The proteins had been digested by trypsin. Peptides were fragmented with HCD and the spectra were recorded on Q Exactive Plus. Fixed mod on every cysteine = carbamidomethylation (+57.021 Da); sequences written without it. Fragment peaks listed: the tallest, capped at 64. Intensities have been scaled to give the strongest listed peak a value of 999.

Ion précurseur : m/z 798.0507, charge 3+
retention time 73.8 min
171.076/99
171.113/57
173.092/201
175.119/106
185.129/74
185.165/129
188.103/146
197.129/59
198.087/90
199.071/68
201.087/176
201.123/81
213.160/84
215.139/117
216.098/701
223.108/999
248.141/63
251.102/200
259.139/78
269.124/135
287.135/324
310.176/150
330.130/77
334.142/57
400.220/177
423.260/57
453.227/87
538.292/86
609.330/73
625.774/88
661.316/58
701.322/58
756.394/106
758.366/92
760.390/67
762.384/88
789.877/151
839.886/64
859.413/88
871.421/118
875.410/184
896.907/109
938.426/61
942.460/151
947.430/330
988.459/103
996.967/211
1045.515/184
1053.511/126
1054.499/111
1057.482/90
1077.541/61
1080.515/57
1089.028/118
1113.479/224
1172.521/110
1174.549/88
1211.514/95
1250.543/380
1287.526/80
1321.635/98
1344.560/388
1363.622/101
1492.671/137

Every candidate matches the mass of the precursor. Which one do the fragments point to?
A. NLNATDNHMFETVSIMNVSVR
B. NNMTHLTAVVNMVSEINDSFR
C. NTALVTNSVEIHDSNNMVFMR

C, i.e. NTALVTNSVEIHDSNNMVFMR.

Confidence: 0.99
Annotated peaks:
173.092: int(TA)
175.119: y1
185.129: int(AL)
185.165: int(LV-CO)
188.103: a2
198.087: b2-H2O
199.071: b2-NH3
201.123: int(VT)
213.160: int(LV)
216.098: b2
259.139: a3
269.124: b3-H2O
287.135: b3
400.220: b4
453.227: y3
625.774: y10++
789.877: b15-NH3++
839.886: y14++
896.907: y15++
938.426: y16-H2O++
947.430: y16++
988.459: y17-NH3++
996.967: y17++
1053.511: y18++
1080.515: y19-NH3++
1089.028: y19++
1113.479: y9
1250.543: y10
1363.622: y11
1492.671: y12
Likely co-fragmented peptide: QFFEGIDVDSSAGPK (2+, m/z 798.88): y7 661.316, y9 875.410, y11 1045.515, y13 1321.635